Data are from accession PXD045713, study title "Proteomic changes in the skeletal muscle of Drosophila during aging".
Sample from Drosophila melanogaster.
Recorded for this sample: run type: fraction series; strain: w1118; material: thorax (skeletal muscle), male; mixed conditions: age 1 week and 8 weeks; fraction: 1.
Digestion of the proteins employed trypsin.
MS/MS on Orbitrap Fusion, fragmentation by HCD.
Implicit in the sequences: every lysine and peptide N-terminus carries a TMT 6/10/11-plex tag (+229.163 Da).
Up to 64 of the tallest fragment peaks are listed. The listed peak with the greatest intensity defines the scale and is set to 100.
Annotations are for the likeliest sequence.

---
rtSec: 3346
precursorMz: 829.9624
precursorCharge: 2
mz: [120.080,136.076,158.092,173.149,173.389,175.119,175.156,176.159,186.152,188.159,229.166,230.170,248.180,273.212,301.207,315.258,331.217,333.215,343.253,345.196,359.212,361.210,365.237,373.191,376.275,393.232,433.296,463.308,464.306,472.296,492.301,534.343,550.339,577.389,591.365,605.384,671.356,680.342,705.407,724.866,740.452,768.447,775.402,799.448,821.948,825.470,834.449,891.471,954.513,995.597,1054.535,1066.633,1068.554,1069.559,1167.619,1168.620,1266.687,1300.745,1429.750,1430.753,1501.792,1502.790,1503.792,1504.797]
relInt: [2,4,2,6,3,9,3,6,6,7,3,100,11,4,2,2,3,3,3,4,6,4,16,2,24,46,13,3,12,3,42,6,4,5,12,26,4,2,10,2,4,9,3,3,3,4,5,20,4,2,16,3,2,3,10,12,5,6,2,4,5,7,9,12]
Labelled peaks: 376.275: y1, 433.296: y2, 534.343: y3, 591.365: y4, 705.407: y5, 834.449: y6, 891.471: y7, 1054.535: y8, 1167.619: y9, 1266.687: y10, 393.232: b1, 492.301: b2, 605.384: b3, 768.447: b4, 825.470: b5, 954.513: b6, 1068.554: b7, 365.237: a1, 464.306: a2, 577.389: a3, 740.452: a4, 136.076: immonium Y, 230.170: cleaved tag, 1069.559: b7 13C, 1168.620: y9 13C
ID: YVLYGENGTGK (firm, 99%)
Mods: only the fixed ones; Chemical formula: C70[13C]8H121N15[15N]2O22; Theoretical neutral mass: 1657.9081 Da; Precursor mass error: +1.3 ppm; Explained intensity: 70%; Cleavages seen: 10 of 10; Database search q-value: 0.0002; Protein match: Small ribosomal subunit protein mS29 (mRpS29, Q9W253)